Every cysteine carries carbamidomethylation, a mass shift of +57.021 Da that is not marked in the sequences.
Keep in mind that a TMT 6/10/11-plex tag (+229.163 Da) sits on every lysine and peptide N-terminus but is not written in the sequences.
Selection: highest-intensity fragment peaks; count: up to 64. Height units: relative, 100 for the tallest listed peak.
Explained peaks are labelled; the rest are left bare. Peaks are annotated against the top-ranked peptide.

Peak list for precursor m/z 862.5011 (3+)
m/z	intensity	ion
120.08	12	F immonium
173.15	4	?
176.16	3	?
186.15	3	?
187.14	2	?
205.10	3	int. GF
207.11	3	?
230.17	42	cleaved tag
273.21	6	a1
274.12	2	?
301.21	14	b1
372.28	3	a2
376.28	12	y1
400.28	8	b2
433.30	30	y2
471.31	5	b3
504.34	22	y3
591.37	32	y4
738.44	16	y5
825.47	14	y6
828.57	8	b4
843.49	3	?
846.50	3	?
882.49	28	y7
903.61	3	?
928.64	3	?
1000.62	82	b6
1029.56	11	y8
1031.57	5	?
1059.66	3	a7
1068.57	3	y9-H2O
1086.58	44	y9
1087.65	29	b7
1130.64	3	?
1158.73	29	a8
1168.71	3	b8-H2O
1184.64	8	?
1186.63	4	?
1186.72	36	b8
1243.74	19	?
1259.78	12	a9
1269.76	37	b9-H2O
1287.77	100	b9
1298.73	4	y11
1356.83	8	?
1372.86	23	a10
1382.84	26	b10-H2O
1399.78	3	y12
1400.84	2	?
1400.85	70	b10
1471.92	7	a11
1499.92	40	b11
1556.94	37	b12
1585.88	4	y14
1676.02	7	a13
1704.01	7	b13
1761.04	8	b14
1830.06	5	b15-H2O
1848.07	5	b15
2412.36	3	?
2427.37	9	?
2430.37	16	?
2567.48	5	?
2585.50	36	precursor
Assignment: AVAKGDSVTLVGFGSFSAGK (99%)
Modified residues: only the fixed ones; Monoisotopic mass: 2584.4833 Da; Backbone bonds with an ion: 18 of 19; Protein's organism: Cupriavidus necator; Measured neutral mass: 2584.481 Da; Order not fixed by the main ion series: G5-D6

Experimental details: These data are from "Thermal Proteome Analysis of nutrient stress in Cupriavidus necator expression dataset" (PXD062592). Source organism: Cupriavidus necator H16. The sample: strain: H16; material: cells. Digestion of the proteins employed trypsin. The instrument in this experiment was Q Exactive. The software merged each recognised isotope cluster into one peak at charge 1.